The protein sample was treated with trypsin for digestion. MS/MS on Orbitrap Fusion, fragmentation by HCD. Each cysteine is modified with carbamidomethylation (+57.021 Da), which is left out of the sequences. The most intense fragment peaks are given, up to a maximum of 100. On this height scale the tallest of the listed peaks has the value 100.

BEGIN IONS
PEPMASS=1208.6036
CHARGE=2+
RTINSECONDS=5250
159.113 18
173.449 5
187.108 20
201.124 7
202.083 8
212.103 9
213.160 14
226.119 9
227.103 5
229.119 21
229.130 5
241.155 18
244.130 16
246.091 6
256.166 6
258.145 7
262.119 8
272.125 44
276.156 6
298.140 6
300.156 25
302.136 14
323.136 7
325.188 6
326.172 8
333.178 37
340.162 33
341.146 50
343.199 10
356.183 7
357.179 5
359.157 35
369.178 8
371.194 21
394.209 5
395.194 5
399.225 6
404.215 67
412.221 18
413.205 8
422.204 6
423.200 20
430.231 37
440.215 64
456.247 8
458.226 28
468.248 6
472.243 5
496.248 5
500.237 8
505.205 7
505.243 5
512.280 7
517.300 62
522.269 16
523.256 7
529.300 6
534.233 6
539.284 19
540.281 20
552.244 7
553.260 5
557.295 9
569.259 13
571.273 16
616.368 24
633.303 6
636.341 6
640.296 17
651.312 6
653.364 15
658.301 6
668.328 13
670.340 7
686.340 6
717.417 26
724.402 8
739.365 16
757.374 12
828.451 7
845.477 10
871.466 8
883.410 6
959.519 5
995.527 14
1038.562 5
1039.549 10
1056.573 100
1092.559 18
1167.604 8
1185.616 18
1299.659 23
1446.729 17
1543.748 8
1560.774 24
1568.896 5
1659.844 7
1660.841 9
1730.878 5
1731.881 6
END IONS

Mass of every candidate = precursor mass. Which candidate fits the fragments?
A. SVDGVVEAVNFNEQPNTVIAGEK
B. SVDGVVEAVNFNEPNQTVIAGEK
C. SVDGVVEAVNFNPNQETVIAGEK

B

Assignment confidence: 99%
Marked peaks: y10 at 1056.573 | y4 at 404.215 | b5-H2O at 440.215 | y5 at 517.300 | b4-H2O at 341.146 | internal VDG at 272.125 | a5 at 430.231 | y3 at 333.178 | b4 at 359.157 | internal PNQ at 340.162 | b5 at 458.226 | y7 at 717.417 | internal VEA at 300.156 | y14 at 1560.774 | y6 at 616.368 | y12 at 1299.659 | internal VDGV at 371.194 | internal VE at 229.119 | internal PNQTV at 540.281 | b2 at 187.108 | b6-H2O at 539.284 | a2 at 159.113 | y11 at 1185.616 | y13 at 1446.729 | b8-H2O at 739.365 | internal PNQTVI at 653.364 | internal VI at 213.160 | b3 at 302.136 | b7-H2O at 668.328 | b8 at 757.374 | y8 at 845.477 | y10-NH3 at 1039.549 | internal PN at 212.103 | b6 at 557.295 | y15 isotope at 1660.841 | internal NF at 262.119 | y11-H2O at 1167.604 | y14-NH3 at 1543.748 | y15 at 1659.844 | y2-H2O at 258.145 | internal TV at 201.124 | y8-NH3 at 828.451 | internal NFNE at 505.205 | b7 at 686.340 | internal VVEA at 399.225 | a6 at 529.300 | y16 isotope at 1731.881 | y2 at 276.156 | internal GVV at 256.166 | y9 at 959.519 | y16 at 1730.878 | y10-H2O at 1038.562 | internal EP at 227.103